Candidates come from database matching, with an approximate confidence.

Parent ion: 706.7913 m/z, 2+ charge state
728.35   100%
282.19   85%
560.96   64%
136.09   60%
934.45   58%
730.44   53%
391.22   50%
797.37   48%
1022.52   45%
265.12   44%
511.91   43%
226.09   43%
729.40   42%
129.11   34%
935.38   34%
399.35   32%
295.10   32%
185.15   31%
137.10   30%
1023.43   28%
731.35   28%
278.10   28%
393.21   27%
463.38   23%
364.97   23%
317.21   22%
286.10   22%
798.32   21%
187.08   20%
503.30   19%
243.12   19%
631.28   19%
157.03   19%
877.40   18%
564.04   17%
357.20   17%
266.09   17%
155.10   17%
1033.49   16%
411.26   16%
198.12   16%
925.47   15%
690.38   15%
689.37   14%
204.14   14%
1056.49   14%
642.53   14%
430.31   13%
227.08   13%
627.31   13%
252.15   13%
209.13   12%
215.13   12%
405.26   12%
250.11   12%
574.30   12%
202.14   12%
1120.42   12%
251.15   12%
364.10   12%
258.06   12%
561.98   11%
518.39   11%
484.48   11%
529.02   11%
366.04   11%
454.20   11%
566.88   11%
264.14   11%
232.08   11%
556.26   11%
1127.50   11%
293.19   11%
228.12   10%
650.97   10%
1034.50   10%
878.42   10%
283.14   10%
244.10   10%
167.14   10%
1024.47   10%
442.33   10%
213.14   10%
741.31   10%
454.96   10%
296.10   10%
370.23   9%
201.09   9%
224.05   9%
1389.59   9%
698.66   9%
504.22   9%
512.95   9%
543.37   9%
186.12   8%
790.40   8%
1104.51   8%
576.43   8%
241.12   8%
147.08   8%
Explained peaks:
| m/z | ion |
|---|---|
| 185.15 | y1 +R(+10) |
| 282.19 | y2 +P |
| 411.26 | y3 +E |
| 574.30 | y4 +Y |
| 631.28 | y5 +G |
| 728.35 | y6 +P |
| 364.97 | y6(2+) |
| 1120.42 | y9 +PQS(ph) |
| 560.96 | y9(2+) |
| 293.19 | b2 +YE |
| 518.39 | b4 +PQ |
| 167.14 | y1-H2O |
| 264.14 | y2-H2O |
| 393.21 | y3-H2O |
| 556.26 | y4-H2O |
| 797.37 | y7-H3PO4 |
| 877.40 | y7-H2O |
| 399.35 | y7-H3PO4(2+) |
| 925.47 | y8-H3PO4 |
| 1022.52 | y9-H3PO4 |
| 511.91 | y9-H3PO4(2+) |
| 741.31 | b7-H3PO4 |
| 1033.49 | b9-H3PO4 |
| 265.12 | a2 |
| 729.40 | y6 13C |
| 798.32 | y7-H3PO4 13C |
| 878.42 | y7-H2O 13C |
| 1034.50 | b9-H3PO4 13C |
Best candidate: YEPQS(ph)PGYEPR(+10) (99%)
Calculated mass: 1411.5685 Da; Precursor mass error: -0.3 ppm; Intensity explained: 39%; From protein: Zinc finger protein 768 (ZNF768, Q9H5H4); Location: 121-131; Organism: Homo sapiens; Observed mass: 1411.568 Da; Order not shown by the fragments: Y1-E2, P3-Q4

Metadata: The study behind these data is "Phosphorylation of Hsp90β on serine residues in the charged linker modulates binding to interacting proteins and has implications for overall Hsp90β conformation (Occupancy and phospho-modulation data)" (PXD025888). The biological material was derived from Homo sapiens. The data come from Orbitrap Fusion. Fragment m/z values are accurate only to about 0.5.